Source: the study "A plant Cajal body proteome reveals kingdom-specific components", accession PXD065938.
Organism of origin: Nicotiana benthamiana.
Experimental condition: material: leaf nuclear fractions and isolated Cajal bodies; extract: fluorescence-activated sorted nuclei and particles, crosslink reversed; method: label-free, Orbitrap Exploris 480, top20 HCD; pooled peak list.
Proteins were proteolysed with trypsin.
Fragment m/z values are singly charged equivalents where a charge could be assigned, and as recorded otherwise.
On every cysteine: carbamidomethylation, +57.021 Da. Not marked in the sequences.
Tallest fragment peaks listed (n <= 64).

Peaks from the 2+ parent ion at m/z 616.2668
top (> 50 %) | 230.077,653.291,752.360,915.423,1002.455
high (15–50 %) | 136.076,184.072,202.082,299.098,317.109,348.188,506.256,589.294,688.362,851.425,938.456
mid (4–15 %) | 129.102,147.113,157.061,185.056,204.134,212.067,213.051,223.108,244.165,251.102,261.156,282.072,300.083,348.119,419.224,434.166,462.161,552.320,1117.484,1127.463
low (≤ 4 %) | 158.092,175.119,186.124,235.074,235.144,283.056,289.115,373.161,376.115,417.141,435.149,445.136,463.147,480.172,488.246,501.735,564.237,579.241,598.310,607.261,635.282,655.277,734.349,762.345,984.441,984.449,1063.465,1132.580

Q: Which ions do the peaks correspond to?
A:
147.113 y1
204.134 y2
261.156 y3
348.188 y4
419.224 y5
506.256 y6
653.291 y7
752.360 y8
915.423 y9
1002.455 y10
501.735 y10 2+
1117.484 y11
230.077 b2
317.109 b3
480.172 b4
579.241 b5
129.102 y1-H2O
186.124 y2-H2O
488.246 y6-H2O
589.294 y7-CH4SO
635.282 y7-H2O
688.362 y8-CH4SO
734.349 y8-H2O
851.425 y9-CH4SO
938.456 y10-CH4SO
984.449 y10-H2O
212.067 b2-H2O
213.051 b2-NH3
299.098 b3-H2O
300.083 b3-NH3
462.161 b4-H2O
463.147 b4-NH3
202.082 a2
289.115 a3
607.261 precursor-H2O 2+
223.108 internal-SY-CO
235.074 internal-M[+15.9949]S
251.102 internal-SY
136.076 immonium Y

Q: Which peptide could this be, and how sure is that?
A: NDSYVM[+15.9949]SASGGK (near certain)

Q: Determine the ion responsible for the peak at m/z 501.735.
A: At m/z 501.735: y10 2+, corresponding to the last 10 residues (SYVMSASGGK), charge 2+.

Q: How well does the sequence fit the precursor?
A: The computed m/z is 616.2666; the error is therefore +0.3 ppm.

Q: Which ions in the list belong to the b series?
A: b2, b3, b4 and b5.

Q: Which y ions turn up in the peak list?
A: y1, y2, y3, y4, y5, y6, y7, y8, y9, y10 and y11.